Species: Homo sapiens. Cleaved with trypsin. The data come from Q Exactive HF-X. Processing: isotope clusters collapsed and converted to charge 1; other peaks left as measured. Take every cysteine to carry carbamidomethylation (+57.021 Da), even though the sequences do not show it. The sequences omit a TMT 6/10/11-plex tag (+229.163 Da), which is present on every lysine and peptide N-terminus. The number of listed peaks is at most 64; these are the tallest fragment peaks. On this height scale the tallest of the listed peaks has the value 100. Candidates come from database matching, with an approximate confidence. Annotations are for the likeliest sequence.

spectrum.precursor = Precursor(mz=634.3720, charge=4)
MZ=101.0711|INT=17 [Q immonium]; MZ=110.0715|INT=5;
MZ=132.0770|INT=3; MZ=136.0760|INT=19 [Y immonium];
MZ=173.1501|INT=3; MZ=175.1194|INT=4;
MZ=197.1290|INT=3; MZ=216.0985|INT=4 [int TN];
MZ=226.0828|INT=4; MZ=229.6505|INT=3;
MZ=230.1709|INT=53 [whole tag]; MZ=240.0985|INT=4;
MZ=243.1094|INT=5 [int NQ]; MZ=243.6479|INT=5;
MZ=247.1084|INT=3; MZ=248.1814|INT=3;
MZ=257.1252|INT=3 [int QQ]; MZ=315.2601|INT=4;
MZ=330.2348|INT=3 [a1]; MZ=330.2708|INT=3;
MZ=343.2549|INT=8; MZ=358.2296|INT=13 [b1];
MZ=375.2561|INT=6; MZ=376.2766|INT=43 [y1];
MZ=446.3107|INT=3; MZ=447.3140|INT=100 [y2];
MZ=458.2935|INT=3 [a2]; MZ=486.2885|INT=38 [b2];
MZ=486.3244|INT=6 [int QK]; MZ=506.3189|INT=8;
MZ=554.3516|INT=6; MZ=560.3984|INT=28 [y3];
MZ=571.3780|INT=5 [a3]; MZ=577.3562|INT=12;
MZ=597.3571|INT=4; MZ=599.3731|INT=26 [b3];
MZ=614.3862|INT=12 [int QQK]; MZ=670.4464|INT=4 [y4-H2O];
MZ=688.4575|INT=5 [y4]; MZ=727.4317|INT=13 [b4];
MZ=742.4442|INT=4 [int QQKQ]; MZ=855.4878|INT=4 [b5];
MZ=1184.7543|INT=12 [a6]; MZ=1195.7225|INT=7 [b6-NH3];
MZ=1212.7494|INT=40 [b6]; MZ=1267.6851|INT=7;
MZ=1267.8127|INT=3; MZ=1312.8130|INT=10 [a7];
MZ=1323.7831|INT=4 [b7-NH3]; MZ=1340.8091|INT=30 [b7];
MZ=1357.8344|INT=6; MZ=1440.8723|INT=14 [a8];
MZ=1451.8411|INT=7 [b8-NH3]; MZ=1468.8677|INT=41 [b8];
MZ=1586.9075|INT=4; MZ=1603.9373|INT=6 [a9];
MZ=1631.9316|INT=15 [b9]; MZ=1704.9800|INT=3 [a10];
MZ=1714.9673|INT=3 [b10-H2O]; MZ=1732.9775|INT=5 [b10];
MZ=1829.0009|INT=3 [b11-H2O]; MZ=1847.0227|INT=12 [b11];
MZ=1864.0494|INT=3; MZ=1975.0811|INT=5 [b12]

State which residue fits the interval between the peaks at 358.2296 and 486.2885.
For a gap of 128.0589, the match is glutamine (Q), with residue mass 128.0586.

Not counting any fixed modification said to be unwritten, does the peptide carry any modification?
No, nothing to report.

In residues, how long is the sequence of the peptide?
A total of 15 residues.

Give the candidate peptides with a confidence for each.
QQLQQKQQYTNQLAK 99%